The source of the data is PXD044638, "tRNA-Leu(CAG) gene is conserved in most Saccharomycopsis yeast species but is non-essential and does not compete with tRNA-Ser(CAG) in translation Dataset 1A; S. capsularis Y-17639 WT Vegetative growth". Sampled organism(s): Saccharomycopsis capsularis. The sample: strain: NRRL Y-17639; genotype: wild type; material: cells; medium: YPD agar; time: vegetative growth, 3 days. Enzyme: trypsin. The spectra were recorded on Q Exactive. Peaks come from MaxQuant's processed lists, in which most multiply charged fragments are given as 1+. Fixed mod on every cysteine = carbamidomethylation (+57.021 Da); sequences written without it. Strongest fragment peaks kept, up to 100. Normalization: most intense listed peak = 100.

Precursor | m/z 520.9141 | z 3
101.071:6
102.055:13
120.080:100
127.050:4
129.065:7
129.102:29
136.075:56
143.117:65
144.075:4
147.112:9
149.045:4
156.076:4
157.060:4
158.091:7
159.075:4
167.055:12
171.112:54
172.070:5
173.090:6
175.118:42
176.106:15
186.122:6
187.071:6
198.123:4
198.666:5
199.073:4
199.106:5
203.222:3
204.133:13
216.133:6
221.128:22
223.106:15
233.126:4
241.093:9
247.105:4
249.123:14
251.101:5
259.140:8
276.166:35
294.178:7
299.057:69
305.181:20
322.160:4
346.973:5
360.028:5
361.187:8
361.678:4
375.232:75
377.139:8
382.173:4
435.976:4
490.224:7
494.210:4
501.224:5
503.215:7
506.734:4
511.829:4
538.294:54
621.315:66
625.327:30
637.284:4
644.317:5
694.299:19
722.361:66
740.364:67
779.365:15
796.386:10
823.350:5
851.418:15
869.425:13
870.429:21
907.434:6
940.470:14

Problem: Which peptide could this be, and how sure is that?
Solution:
* KSEYEGAGNSYVTR, high

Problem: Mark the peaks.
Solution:
immonium E 102.055
immonium Y 136.075
y1-NH3+ 158.091
b3++ 173.090
y1+ 175.118
b2-H2O+ 198.123
b2-NH3+ 199.106
b2+ 216.133
y2-NH3+ 259.140
y2+ 276.166
y6-H2O++ 361.187
y6-NH3++ 361.678
y3+ 375.232
b4-H2O+ 490.224
b10-H2O++ 503.215
y4+ 538.294
y5+ 625.327
b5+ 637.284
b6+ 694.299
y7-NH3+ 779.365
y7+ 796.386
y9-NH3+ 907.434